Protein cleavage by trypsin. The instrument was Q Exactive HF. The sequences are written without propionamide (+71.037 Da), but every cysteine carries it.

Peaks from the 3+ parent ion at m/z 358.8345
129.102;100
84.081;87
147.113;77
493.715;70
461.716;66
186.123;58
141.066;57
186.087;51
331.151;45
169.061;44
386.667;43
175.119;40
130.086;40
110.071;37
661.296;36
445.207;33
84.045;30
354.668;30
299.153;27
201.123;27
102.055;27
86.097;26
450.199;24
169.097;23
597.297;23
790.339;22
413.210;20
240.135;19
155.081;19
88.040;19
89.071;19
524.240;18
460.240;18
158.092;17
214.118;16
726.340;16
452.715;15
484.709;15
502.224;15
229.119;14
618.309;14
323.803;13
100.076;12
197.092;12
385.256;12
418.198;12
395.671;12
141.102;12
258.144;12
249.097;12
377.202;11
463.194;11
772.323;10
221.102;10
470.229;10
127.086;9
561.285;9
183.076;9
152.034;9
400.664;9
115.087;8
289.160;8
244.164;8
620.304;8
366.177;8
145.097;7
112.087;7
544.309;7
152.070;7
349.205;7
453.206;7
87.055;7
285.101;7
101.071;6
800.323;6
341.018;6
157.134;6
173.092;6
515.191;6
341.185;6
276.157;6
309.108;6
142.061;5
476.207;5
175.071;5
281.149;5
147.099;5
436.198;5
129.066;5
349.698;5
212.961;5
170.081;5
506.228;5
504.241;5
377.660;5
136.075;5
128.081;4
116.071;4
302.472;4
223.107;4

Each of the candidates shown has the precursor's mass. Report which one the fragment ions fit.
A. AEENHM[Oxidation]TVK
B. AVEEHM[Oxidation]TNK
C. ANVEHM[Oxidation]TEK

ANVEHM[Oxidation]TEK, candidate C.

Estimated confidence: 0.99
What each peak is:
  147.113 y1
  276.157 y2
  377.202 y3
  524.240 y4
  661.296 y5
  331.151 y5 2+
  790.339 y6
  395.671 y6 2+
  445.207 y7 2+
  502.224 y8 2+
  186.087 b2
  129.102 y1-H2O
  130.086 y1-NH3
  258.144 y2-H2O
  460.240 y4-CH4SO
  506.228 y4-H2O
  597.297 y5-CH4SO
  299.153 y5-CH4SO 2+
  726.340 y6-CH4SO
  772.323 y6-H2O
  386.667 y6-H2O 2+
  413.210 y7-CH4SO 2+
  436.198 y7-H2O 2+
  470.229 y8-CH4SO 2+
  493.715 y8-NH3 2+
  169.061 b2-NH3
  158.092 a2
  366.177 int VEH
  515.191 int EHM[Oxidation]T
  84.045 immonium E-H2O
  84.081 immonium K-NH3
  87.055 immonium N
  102.055 immonium E
  110.071 immonium H